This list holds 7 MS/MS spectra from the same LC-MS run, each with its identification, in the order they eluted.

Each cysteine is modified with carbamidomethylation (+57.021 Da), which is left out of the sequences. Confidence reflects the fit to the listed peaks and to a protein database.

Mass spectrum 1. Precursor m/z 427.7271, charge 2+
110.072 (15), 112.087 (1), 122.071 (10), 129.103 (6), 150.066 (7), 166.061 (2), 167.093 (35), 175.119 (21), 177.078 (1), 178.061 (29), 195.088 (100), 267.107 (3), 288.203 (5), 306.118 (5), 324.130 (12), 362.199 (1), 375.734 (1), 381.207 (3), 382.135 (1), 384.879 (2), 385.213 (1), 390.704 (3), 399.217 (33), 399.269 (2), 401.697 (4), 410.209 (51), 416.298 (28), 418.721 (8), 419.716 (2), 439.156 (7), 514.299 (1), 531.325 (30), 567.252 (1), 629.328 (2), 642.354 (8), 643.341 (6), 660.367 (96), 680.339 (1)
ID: GHEDKIR
Match probability: 99%
Peak annotations: [(175.119, "y1+"), (288.203, "y2+"), (416.298, "y3+"), (531.325, "y4+"), (660.367, "y5+"), (399.217, "y6++"), (195.088, "b2+"), (324.130, "b3+"), (439.156, "b4+"), (567.252, "b5+"), (680.339, "b6+"), (399.269, "y3-NH3+"), (514.299, "y4-NH3+"), (642.354, "y5-H2O+"), (643.341, "y5-NH3+"), (390.704, "y6-NH3++"), (177.078, "b2-H2O+"), (306.118, "b3-H2O+"), (167.093, "a2+"), (418.721, "precursor-H2O++"), (267.107, "internal HE"), (382.135, "internal HED"), (110.072, "imm. H"), (112.087, "imm. R-NH3")]

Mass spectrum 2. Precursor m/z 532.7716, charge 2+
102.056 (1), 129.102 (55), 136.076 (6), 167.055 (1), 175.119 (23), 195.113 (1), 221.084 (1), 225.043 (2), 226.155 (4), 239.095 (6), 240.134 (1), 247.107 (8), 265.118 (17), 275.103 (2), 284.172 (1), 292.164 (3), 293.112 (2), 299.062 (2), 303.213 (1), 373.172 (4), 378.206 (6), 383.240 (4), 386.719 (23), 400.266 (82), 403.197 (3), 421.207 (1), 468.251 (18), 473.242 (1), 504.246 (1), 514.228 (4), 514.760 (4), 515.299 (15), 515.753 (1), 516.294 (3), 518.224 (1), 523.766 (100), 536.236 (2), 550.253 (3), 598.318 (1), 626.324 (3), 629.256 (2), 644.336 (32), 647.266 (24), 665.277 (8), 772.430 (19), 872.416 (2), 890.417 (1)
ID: EYKEDPKR
Match probability: 99%
Peak annotations: [(175.119, "y1+"), (303.213, "y2+"), (400.266, "y3+"), (644.336, "y5+"), (772.430, "y6+"), (386.719, "y6++"), (468.251, "y7++"), (293.112, "b2+"), (421.207, "b3+"), (550.253, "b4+"), (665.277, "b5+"), (890.417, "b7+"), (383.240, "y3-NH3+"), (626.324, "y5-H2O+"), (378.206, "y6-NH3++"), (275.103, "b2-H2O+"), (403.197, "b3-H2O+"), (647.266, "b5-H2O+"), (872.416, "b7-H2O+"), (102.056, "a1+"), (265.118, "a2+"), (523.766, "precursor-H2O++"), (226.155, "internal PK"), (292.164, "internal YK"), (373.172, "internal KED"), (536.236, "internal YKED"), (136.076, "imm. Y")]

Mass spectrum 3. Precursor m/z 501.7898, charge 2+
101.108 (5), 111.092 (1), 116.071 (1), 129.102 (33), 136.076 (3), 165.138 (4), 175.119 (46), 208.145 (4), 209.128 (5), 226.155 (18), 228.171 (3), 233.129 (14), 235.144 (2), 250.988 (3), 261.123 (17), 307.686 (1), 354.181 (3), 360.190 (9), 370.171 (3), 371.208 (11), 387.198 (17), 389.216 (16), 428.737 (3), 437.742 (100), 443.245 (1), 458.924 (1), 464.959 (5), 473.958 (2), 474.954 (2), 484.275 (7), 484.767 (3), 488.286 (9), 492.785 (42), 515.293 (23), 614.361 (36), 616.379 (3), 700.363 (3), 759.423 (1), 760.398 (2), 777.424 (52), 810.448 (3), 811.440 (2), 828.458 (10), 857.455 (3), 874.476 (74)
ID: KPYVKPDR
Match probability: 99%
Peak annotations: [(175.119, "y1+"), (387.198, "y3+"), (515.293, "y4+"), (614.361, "y5+"), (307.686, "y5++"), (777.424, "y6+"), (874.476, "y7+"), (437.742, "y7++"), (226.155, "b2+"), (389.216, "b3+"), (488.286, "b4+"), (616.379, "b5+"), (828.458, "b7+"), (370.171, "y3-NH3+"), (760.398, "y6-NH3+"), (857.455, "y7-NH3+"), (428.737, "y7-H2O++"), (208.145, "b2-H2O+"), (209.128, "b2-NH3+"), (371.208, "b3-H2O+"), (810.448, "b7-H2O+"), (811.440, "b7-NH3+"), (101.108, "a1+"), (492.785, "precursor-H2O++"), (228.171, "internal VK"), (233.129, "internal PY-CO"), (261.123, "internal PY"), (360.190, "internal PYV"), (700.363, "internal PYVKPD"), (136.076, "imm. Y")]

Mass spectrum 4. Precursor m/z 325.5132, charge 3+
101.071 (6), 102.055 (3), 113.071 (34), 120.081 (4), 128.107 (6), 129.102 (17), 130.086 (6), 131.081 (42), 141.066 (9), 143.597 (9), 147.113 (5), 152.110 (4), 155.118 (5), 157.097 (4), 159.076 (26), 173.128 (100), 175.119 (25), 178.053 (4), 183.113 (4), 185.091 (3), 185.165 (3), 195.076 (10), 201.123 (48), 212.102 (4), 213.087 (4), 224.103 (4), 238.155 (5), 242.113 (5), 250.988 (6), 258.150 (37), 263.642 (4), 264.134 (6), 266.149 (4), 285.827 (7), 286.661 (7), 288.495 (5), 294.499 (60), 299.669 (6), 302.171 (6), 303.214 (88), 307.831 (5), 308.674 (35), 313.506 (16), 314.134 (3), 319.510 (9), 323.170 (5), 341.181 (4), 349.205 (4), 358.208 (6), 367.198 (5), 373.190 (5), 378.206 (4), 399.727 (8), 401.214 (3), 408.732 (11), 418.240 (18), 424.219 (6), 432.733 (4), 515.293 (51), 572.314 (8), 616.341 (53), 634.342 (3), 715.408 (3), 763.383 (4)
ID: GTTVTPDKR
Match probability: 99%
Peak annotations: [(175.119, "y1+"), (303.214, "y2+"), (152.110, "y2++"), (418.240, "y3+"), (515.293, "y4+"), (258.150, "y4++"), (616.341, "y5+"), (308.674, "y5++"), (715.408, "y6+"), (358.208, "y6++"), (408.732, "y7++"), (159.076, "b2+"), (143.597, "y2-NH3++"), (401.214, "y3-NH3+"), (299.669, "y5-H2O++"), (349.205, "y6-H2O++"), (399.727, "y7-H2O++"), (141.066, "b2-H2O+"), (242.113, "b3-H2O+"), (341.181, "b4-H2O+"), (131.081, "a2+"), (319.510, "precursor-H2O+++"), (173.128, "internal TV-CO"), (183.113, "internal TV-H2O"), (185.091, "internal PD-CO"), (201.123, "internal TV"), (213.087, "internal PD"), (302.171, "internal TTV"), (314.134, "internal TPD")]

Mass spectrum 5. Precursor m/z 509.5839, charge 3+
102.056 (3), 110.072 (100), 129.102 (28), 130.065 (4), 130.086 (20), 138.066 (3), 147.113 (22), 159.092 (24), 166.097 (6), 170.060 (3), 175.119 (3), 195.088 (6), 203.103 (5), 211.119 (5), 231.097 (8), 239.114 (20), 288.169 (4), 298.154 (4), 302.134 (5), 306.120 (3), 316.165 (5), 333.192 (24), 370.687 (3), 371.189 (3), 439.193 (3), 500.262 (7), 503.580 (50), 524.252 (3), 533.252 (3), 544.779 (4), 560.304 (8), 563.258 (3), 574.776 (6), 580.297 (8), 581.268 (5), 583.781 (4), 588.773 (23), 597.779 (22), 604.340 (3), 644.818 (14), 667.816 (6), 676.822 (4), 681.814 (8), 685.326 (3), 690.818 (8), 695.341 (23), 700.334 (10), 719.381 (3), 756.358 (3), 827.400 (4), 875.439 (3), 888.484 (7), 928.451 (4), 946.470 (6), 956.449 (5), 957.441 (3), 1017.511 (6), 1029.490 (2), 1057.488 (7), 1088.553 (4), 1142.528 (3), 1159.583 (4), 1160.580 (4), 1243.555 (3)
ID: HTEAAAAQREEWK
Match probability: 99%
Peak annotations: [(147.113, "y1+"), (333.192, "y2+"), (875.439, "y6+"), (946.470, "y7+"), (1017.511, "y8+"), (1088.553, "y9+"), (544.779, "y9++"), (1159.583, "y10+"), (580.297, "y10++"), (644.818, "y11++"), (695.341, "y12++"), (239.114, "b2+"), (439.193, "b4+"), (581.268, "b6+"), (533.252, "b10++"), (597.779, "b11++"), (690.818, "b12++"), (129.102, "y1-H2O+"), (130.086, "y1-NH3+"), (316.165, "y2-NH3+"), (563.258, "b6-H2O+"), (524.252, "b10-H2O++"), (588.773, "b11-H2O++"), (681.814, "b12-H2O++"), (211.119, "a2+"), (503.580, "precursor-H2O+++"), (203.103, "internal TE-CO"), (231.097, "internal TE"), (302.134, "internal TEA"), (102.056, "imm. E"), (110.072, "imm. H"), (159.092, "imm. W"), (1160.580, "y10+ isotope")]

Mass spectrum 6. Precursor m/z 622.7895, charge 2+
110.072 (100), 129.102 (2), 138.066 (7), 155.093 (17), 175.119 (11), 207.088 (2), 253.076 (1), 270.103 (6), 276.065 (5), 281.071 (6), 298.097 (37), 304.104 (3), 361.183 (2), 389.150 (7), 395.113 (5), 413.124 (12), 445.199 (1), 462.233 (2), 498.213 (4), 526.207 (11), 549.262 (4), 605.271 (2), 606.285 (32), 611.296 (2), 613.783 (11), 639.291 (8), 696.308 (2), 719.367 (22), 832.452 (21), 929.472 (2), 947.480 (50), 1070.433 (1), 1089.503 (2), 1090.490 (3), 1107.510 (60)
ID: HCDLLGSTGER
Match probability: 99%
Peak annotations: [(175.119, "y1+"), (361.183, "y3+"), (462.233, "y4+"), (549.262, "y5+"), (606.285, "y6+"), (719.367, "y7+"), (832.452, "y8+"), (947.480, "y9+"), (1107.510, "y10+"), (298.097, "b2+"), (413.124, "b3+"), (526.207, "b4+"), (639.291, "b5+"), (696.308, "b6+"), (445.199, "y4-NH3+"), (929.472, "y9-H2O+"), (1089.503, "y10-H2O+"), (1090.490, "y10-NH3+"), (395.113, "b3-H2O+"), (270.103, "a2+"), (498.213, "a4+"), (611.296, "a5+"), (613.783, "precursor-H2O++"), (276.065, "internal CD"), (389.150, "internal CDL"), (110.072, "imm. H")]

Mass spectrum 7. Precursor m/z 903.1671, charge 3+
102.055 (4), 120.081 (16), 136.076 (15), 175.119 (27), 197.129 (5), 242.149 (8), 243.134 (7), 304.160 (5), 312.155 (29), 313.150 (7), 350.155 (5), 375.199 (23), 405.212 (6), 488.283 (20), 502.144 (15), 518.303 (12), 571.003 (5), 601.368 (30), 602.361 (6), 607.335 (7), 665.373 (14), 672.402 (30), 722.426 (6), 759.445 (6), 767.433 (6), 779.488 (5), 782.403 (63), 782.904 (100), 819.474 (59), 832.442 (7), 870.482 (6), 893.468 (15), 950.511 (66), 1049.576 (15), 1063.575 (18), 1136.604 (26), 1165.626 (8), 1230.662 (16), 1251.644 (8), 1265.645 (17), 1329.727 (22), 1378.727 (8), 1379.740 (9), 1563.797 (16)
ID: LYGAILQGVDSLVLESVMFAILAER
Match probability: 99%
Peak annotations: [(175.119, "y1+"), (304.160, "y2+"), (375.199, "y3+"), (488.283, "y4+"), (601.368, "y5+"), (672.402, "y6+"), (819.474, "y7+"), (950.511, "y8+"), (1049.576, "y9+"), (1136.604, "y10+"), (1265.645, "y11+"), (1378.727, "y12+"), (405.212, "b4+"), (518.303, "b5+"), (759.445, "b7+"), (1230.662, "b12+"), (1329.727, "b13+"), (243.134, "internal LE"), (350.155, "internal MFA"), (102.055, "imm. E"), (120.081, "imm. F"), (136.076, "imm. Y"), (1379.740, "y12+ isotope")]
Looks chimeric with: AAVPSGASTGIYEALELR [z=2] - b3+ 242.149, y7+ 893.468, y9+ 1063.575, y15+ 1563.797

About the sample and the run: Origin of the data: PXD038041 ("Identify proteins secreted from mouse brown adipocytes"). organism=Mus musculus. The study looked for proteins secreted by brown adipocytes that could drive browning of white fat. Serum-free conditioned medium from differentiated immortalized mouse brown adipocytes was concentrated and profiled by gel-based LC-MS/MS proteomics to catalogue secreted proteins. Serum-free conditioned medium (24 h) concentrated with 3-kDa filter; 10 µg SDS-PAGE, <40 kDa region cut into ten bands, in-gel trypsin digestion; nanoLC-MS/MS on Q Exactive, data-dependent top-15. Conditions of this sample: strain: immortalized brown preadipocytes; material: conditioned medium of differentiated brown adipocytes; medium: serum-free medium, 24 h; extract: 3-kDa concentrated secreted proteins, in-gel tryptic digest. enzyme=trypsin. Source instrument: Q Exactive.